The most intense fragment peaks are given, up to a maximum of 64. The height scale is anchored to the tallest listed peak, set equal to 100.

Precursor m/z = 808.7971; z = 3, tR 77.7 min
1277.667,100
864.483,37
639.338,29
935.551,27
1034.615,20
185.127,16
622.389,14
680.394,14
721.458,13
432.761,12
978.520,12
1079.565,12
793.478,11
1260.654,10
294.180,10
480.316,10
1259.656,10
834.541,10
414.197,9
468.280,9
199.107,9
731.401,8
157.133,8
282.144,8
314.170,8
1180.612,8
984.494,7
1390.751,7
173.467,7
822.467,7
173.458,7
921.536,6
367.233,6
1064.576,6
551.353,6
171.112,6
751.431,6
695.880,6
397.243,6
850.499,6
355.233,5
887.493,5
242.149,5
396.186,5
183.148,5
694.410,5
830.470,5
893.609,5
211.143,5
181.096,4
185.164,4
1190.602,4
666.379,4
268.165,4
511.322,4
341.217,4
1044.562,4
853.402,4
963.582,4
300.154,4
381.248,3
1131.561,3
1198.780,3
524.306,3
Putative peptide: IAEPIGVIAAVIPTTNPTSTAIFK
Estimated probability: 0.98
Modified residues: none
Elemental formula: C112H186N26O33
Calculated mass: 2423.3676 Da
Explained intensity: 71%
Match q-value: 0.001
Fragment ions: 157.13 [a2], 171.11 [IG internal], 181.10 [PT-H2O internal], 183.15 [PI-CO internal], 185.13 [b2], 199.11 [PT internal], 211.14 [PI internal], 242.15 [AAV internal], 268.17 [PIG internal], 282.14 [PTT-H2O internal], 294.18 [y2], 300.15 [PTT internal], 314.17 [b3], 341.22 [GVIA internal], 355.23 [VIAA internal], 367.23 [PIGV internal], 381.25 [AVIP internal], 414.20 [PTTN internal], 480.32 [PIGVI internal], 524.31 [b5], 551.35 [PIGVIA internal], 639.34 [y12++], 666.38 [y6], 680.39 [b7], 695.88 [y13++], 793.48 [b8], 864.48 [y8], 935.55 [b10], 978.52 [y9], 1034.62 [b11], 1079.57 [y10], 1180.61 [y11], 1259.66 [y12-H2O], 1260.65 [y12-H2O isotope], 1277.67 [y12], 1390.75 [y13]

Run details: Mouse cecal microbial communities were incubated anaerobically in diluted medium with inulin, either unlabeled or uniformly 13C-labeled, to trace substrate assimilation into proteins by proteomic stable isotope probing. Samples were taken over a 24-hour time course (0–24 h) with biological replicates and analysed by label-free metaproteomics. Cecal microbial cells incubated anaerobically at 37 °C in 10-fold diluted Gifu medium with 4 g/l inulin or U-13C-inulin; proteins trypsin-digested; label-free DDA LC-MS/MS on Orbitrap Fusion. Proteolytic enzyme: trypsin. Measured on Orbitrap Fusion (HCD).